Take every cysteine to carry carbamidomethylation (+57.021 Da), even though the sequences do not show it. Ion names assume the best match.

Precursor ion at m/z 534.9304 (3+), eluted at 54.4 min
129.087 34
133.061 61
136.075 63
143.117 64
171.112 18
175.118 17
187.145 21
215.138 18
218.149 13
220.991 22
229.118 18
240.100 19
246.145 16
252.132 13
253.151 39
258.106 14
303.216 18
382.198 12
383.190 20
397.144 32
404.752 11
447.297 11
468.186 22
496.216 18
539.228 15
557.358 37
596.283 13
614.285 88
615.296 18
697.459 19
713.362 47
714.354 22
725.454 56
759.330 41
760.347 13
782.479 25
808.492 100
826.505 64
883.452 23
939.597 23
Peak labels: [(218.149, "y2 +AK"), (614.285, "y6"), (713.362, "y7 +V"), (883.452, "y9 +GL"), (258.106, "b2 +QE"), (596.283, "y6-H2O"), (240.100, "b2-H2O"), (759.330, "b7-H2O"), (397.144, "GSHD internal"), (136.075, "imm. Y")]
Peptide call: QEGIEYGLVGSHDAK (prob. 0.90)
Chemical formula: C69H107N19O25
Theoretical neutral mass: 1601.7686 Da
Bonds covered: 5 of 14
From protein: peptidylprolyl isomerase (SPD_1367, A0A0H2ZLJ0)
Observed mass: 1601.769 Da
Stretches of unproven order: Q1-E2, G3-Y6, G7-L8, G10-D13, A14-K15

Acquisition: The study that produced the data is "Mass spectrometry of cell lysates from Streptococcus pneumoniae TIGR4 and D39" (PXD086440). Organisms in this study: Streptococcus pneumoniae TIGR4 and Streptococcus pneumoniae D39. Sample details: strain: D39; genotype: wild type; material: cell lysate; extract: size-exclusion fractions 4-5, >10 kDa, SDS-PAGE band. Digestion of the proteins employed trypsin. The measurements were made on Q Exactive HF.